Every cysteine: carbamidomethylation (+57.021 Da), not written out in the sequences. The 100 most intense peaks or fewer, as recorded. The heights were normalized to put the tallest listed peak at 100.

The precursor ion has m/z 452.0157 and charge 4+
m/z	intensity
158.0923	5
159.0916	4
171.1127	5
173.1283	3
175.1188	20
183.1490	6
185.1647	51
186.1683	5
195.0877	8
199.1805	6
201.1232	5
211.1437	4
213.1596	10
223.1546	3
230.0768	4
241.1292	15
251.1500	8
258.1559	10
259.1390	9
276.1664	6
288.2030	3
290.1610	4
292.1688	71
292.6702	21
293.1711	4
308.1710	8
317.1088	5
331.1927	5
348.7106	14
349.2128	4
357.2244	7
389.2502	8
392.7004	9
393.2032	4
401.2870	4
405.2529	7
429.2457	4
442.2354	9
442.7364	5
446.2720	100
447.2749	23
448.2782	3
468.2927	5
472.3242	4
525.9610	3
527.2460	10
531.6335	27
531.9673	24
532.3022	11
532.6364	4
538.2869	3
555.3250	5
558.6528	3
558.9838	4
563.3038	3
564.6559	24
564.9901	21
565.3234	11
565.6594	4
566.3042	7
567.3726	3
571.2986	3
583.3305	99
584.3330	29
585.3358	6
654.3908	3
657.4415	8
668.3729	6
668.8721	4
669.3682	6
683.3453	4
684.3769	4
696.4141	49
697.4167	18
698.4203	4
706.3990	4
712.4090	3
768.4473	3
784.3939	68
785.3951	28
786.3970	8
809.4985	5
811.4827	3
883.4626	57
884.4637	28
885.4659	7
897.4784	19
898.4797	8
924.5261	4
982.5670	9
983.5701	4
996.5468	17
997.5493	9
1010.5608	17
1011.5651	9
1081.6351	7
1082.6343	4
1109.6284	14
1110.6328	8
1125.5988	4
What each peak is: y1+ at 175.1188, y2+ at 276.1664, y3+ at 389.2502, y4+ at 446.2720, y5+ at 583.3305, y5++ at 292.1688, y6+ at 696.4141, y6++ at 348.7106, y7+ at 809.4985, y7++ at 405.2529, y8+ at 924.5261, y10+ at 1125.5988, y10++ at 563.3038, y12++ at 668.3729, y14+++ at 531.6335, y15+++ at 564.6559, b2+ at 213.1596, b9+ at 996.5468, b10+ at 1109.6284, y1-NH3+ at 158.0923, y2-H2O+ at 258.1559, y2-NH3+ at 259.1390, y4-NH3+ at 429.2457, y5-NH3+ at 566.3042, a2+ at 185.1647, a10+ at 1081.6351, internal-GI at 171.1127, internal-VT-CO at 173.1283, internal-PL-CO at 183.1490, internal-HG at 195.0877, internal-VT at 201.1232, internal-PL at 211.1437, internal-LH-CO at 223.1546, internal-ND at 230.0768, internal-LH at 251.1500, internal-LHG at 308.1710, internal-SND at 317.1088, internal-VTR at 357.2244, internal-TRPL at 468.2927, internal-PLSND at 527.2460, a2+ iso1 at 186.1683, y5++ iso1 at 292.6702, y5++ iso2 at 293.1711, y6++ iso1 at 349.2128, y4+ iso1 at 447.2749, y4+ iso2 at 448.2782, y14+++ iso1 at 531.9673, y14+++ iso2 at 532.3022, y14+++ iso3 at 532.6364, y15+++ iso1 at 564.9901, y15+++ iso2 at 565.3234, y15+++ iso3 at 565.6594, y5+ iso1 at 584.3330, y5+ iso2 at 585.3358, y12++ iso1 at 668.8721, y6+ iso1 at 697.4167, y6+ iso2 at 698.4203, b9+ iso1 at 997.5493, a10+ iso1 at 1082.6343, b10+ iso1 at 1110.6328
Proposed peptide: IVTRPLSNDILHGITR
Posterior probability: 99%
Competing matches: -
Elemental formula: C79H137N25O23
Theoretical neutral mass: 1804.0319 Da
Bonds covered: 12 of 15
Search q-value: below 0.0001
Species: Ruegeria pomeroyi
Precursor neutral mass: 1804.034 Da
Order not shown by the fragments: T3-R4, P5-L6, S7-N8

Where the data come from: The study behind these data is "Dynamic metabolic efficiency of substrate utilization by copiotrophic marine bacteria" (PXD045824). The study covers Alteromonas macleodii and Ruegeria pomeroyi DSS-3. Protein digestion was performed with trypsin. MS/MS acquired on Orbitrap Fusion.